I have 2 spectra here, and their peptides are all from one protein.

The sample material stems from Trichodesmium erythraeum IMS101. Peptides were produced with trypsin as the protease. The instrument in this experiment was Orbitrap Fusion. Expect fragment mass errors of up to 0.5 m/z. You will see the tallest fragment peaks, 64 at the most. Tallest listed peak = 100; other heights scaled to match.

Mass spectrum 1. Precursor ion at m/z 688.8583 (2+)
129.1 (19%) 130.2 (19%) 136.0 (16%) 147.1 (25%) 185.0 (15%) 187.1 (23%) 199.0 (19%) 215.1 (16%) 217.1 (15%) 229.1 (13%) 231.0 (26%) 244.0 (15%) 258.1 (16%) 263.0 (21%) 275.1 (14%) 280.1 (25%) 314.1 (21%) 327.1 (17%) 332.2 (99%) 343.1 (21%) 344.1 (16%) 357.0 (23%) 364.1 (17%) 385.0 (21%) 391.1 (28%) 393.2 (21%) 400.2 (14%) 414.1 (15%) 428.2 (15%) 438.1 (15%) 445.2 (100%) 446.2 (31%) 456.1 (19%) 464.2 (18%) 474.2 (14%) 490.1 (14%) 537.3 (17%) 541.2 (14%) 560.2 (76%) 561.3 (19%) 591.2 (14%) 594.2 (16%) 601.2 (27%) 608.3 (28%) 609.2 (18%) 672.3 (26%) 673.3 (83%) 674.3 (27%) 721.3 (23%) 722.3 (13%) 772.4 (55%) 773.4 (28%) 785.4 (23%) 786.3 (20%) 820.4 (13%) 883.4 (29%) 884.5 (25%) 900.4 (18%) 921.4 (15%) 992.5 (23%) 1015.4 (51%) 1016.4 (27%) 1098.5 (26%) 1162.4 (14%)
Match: LTM[Oxidation]DQVIDIGQK
Posterior probability: 99%
Peak labels:
129.1 (19%) [unassigned] 130.2 (19%) [unassigned] 136.0 (16%) [unassigned] 147.1 (25%) [y1] 185.0 (15%) [unassigned] 187.1 (23%) [a2] 199.0 (19%) [unassigned] 215.1 (16%) [b2] 217.1 (15%) [unassigned] 229.1 (13%) [unassigned] 231.0 (26%) [unassigned] 244.0 (15%) [unassigned] 258.1 (16%) [unassigned] 263.0 (21%) [unassigned] 275.1 (14%) [y2] 280.1 (25%) [unassigned] 314.1 (21%) [y3-H2O] 327.1 (17%) [unassigned] 332.2 (99%) [y3] 343.1 (21%) [unassigned] 344.1 (16%) [unassigned] 357.0 (23%) [unassigned] 364.1 (17%) [unassigned] 385.0 (21%) [unassigned] 391.1 (28%) [unassigned] 393.2 (21%) [unassigned] 400.2 (14%) [unassigned] 414.1 (15%) [unassigned] 428.2 (15%) [y4-NH3] 438.1 (15%) [unassigned] 445.2 (100%) [y4] 446.2 (31%) [y4 13C] 456.1 (19%) [unassigned] 464.2 (18%) [unassigned] 474.2 (14%) [unassigned] 490.1 (14%) [unassigned] 537.3 (17%) [unassigned] 541.2 (14%) [unassigned] 560.2 (76%) [y5] 561.3 (19%) [y5 13C] 591.2 (14%) [unassigned] 594.2 (16%) [unassigned] 601.2 (27%) [unassigned] 608.3 (28%) [unassigned] 609.2 (18%) [unassigned] 672.3 (26%) [unassigned] 673.3 (83%) [y6] 674.3 (27%) [y6 13C] 721.3 (23%) [unassigned] 722.3 (13%) [unassigned] 772.4 (55%) [y7] 773.4 (28%) [y7 13C] 785.4 (23%) [unassigned] 786.3 (20%) [unassigned] 820.4 (13%) [unassigned] 883.4 (29%) [y8-NH3] 884.5 (25%) [unassigned] 900.4 (18%) [y8] 921.4 (15%) [unassigned] 992.5 (23%) [unassigned] 1015.4 (51%) [y9] 1016.4 (27%) [y9 13C] 1098.5 (26%) [unassigned] 1162.4 (14%) [y10]

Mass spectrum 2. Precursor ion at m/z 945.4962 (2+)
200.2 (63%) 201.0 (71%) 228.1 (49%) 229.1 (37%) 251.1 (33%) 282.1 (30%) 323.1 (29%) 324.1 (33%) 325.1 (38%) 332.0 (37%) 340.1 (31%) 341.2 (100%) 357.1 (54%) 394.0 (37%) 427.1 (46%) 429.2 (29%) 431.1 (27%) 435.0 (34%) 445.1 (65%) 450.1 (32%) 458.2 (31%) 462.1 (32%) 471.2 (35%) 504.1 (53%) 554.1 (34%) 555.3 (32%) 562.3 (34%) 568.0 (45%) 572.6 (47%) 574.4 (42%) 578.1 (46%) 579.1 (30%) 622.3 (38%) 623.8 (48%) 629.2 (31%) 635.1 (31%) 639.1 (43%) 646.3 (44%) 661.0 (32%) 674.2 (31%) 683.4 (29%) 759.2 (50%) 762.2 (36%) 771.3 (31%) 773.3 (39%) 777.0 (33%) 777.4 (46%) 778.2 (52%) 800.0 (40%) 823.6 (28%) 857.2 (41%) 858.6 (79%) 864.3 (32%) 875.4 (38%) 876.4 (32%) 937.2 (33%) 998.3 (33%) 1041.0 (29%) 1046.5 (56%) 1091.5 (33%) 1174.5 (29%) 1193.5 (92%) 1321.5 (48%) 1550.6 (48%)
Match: NLLPMQFGLVVSEWEK
Posterior probability: 99%
Peak labels:
200.2 (63%) [a2] 201.0 (71%) [unassigned] 228.1 (49%) [b2] 229.1 (37%) [unassigned] 251.1 (33%) [unassigned] 282.1 (30%) [unassigned] 323.1 (29%) [b3-H2O] 324.1 (33%) [unassigned] 325.1 (38%) [unassigned] 332.0 (37%) [unassigned] 340.1 (31%) [unassigned] 341.2 (100%) [b3] 357.1 (54%) [unassigned] 394.0 (37%) [unassigned] 427.1 (46%) [unassigned] 429.2 (29%) [unassigned] 431.1 (27%) [unassigned] 435.0 (34%) [unassigned] 445.1 (65%) [unassigned] 450.1 (32%) [unassigned] 458.2 (31%) [unassigned] 462.1 (32%) [y3] 471.2 (35%) [unassigned] 504.1 (53%) [unassigned] 554.1 (34%) [unassigned] 555.3 (32%) [unassigned] 562.3 (34%) [unassigned] 568.0 (45%) [unassigned] 572.6 (47%) [unassigned] 574.4 (42%) [unassigned] 578.1 (46%) [unassigned] 579.1 (30%) [unassigned] 622.3 (38%) [unassigned] 623.8 (48%) [unassigned] 629.2 (31%) [unassigned] 635.1 (31%) [unassigned] 639.1 (43%) [unassigned] 646.3 (44%) [unassigned] 661.0 (32%) [unassigned] 674.2 (31%) [unassigned] 683.4 (29%) [unassigned] 759.2 (50%) [unassigned] 762.2 (36%) [unassigned] 771.3 (31%) [unassigned] 773.3 (39%) [unassigned] 777.0 (33%) [unassigned] 777.4 (46%) [y6] 778.2 (52%) [unassigned] 800.0 (40%) [unassigned] 823.6 (28%) [unassigned] 857.2 (41%) [unassigned] 858.6 (79%) [unassigned] 864.3 (32%) [unassigned] 875.4 (38%) [unassigned] 876.4 (32%) [unassigned] 937.2 (33%) [unassigned] 998.3 (33%) [unassigned] 1041.0 (29%) [unassigned] 1046.5 (56%) [y9] 1091.5 (33%) [unassigned] 1174.5 (29%) [unassigned] 1193.5 (92%) [y10] 1321.5 (48%) [y11] 1550.6 (48%) [unassigned]

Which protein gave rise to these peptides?
Gas vesicle synthesis GvpLGvpF (Tery_2339, Q112L5).

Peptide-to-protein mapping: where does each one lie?
NLLPMQFGLVVSEWEK (90-105), LTMDQVIDIGQK (165-176).

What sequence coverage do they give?
They cover 11% of the protein, 28 of its 266 residues.